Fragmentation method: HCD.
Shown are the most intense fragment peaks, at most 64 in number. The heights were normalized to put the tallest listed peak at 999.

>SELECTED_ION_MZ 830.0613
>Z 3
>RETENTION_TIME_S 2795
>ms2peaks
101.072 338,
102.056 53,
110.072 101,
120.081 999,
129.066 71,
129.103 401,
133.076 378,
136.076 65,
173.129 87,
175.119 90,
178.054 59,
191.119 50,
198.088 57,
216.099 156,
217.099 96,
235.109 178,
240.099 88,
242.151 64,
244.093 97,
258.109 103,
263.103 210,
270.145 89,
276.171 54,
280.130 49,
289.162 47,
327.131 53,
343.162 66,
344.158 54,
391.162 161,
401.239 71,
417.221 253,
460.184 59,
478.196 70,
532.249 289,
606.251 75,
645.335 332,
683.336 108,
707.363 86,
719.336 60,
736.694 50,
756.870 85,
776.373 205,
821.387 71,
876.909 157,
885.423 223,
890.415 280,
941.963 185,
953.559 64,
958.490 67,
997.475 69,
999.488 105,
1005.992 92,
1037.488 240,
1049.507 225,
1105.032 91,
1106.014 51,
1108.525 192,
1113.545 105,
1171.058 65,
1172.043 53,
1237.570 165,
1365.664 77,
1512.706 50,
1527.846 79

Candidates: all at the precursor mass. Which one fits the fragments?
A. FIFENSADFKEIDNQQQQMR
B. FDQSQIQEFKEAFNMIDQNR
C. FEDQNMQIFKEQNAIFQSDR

The peptide is FDQSQIQEFKEAFNMIDQNR (B). Matched ions (b and y): 2 for A, 25 for B and 2 for C.

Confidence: 0.99
Fragment assignments: 175.119 y1, 289.162 y2, 417.221 y3, 532.249 y4, 645.335 y5, 776.373 y6, 890.415 y7, 1037.488 y8, 1108.525 y9, 1237.570 y10, 1365.664 y11, 683.336 y11²⁺, 756.870 y12²⁺, 821.387 y13²⁺, 885.423 y14²⁺, 941.963 y15²⁺, 1005.992 y16²⁺, 1049.507 y17²⁺, 1113.545 y18²⁺, 1171.058 y19²⁺, 263.103 b2, 391.162 b3, 478.196 b4, 606.251 b5, 719.336 b6, 876.909 y14-NH3²⁺, 997.475 y16-NH3²⁺, 1105.032 y18-NH3²⁺, 460.184 b4-H2O, 235.109 a2, 198.088 internal-QS-H2O, 216.099 internal-QS, 240.099 internal-QE-H2O, 242.151 internal-QI, 244.093 internal-DQ, 258.109 internal-QE, 276.171 internal-FK, 344.158 internal-QSQ, 101.072 immonium Q, 102.056 immonium E, 120.081 immonium F